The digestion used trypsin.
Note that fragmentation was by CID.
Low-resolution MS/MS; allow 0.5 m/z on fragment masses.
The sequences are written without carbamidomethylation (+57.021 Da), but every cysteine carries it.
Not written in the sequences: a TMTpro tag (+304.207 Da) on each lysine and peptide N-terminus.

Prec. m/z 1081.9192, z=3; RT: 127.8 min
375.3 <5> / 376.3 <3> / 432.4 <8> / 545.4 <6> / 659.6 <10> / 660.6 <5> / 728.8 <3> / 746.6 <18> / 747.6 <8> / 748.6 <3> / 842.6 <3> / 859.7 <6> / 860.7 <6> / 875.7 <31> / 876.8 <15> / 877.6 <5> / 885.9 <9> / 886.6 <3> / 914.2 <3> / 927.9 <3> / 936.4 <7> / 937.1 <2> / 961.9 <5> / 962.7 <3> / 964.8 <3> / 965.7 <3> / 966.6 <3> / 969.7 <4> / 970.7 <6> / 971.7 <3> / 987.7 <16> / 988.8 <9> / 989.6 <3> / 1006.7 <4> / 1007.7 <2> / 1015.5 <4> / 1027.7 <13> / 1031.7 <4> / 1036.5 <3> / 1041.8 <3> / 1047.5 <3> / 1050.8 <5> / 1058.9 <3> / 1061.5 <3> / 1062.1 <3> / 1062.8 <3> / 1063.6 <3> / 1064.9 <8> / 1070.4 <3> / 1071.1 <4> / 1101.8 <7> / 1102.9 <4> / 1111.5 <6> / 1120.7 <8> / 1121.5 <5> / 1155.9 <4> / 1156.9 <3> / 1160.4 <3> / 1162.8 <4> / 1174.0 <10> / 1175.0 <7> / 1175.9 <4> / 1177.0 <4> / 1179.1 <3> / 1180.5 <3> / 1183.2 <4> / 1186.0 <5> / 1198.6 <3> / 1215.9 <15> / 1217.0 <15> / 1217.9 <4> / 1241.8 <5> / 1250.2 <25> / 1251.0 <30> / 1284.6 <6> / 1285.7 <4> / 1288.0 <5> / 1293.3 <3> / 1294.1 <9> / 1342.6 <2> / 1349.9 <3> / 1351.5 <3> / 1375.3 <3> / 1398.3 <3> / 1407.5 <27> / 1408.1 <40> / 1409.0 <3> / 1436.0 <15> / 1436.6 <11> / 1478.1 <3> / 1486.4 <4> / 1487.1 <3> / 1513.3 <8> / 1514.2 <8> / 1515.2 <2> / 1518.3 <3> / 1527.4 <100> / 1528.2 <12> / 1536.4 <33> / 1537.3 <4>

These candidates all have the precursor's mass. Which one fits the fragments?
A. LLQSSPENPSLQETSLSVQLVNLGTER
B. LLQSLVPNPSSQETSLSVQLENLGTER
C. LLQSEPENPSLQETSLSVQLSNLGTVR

Candidate C. Looking at matched b and y ions, we get 7 for A, 5 for B and 15 for C.

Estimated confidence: near certain
Fragment assignments:
875.7 → b5
746.6 → y7
987.7 → y9
1215.9 → b8
876.8 → b5 M+1
659.6 → y6 or b3
1174.0 → y11
885.9 → b13^2
988.8 → y9 M+1
747.6 → y7 M+1
432.4 → y4
1101.8 → b7
1175.0 → y11 M+1
859.7 → y8
375.3 → y3
969.7 → y9-H2O
1102.9 → b7 M+1
842.6 → y8-NH3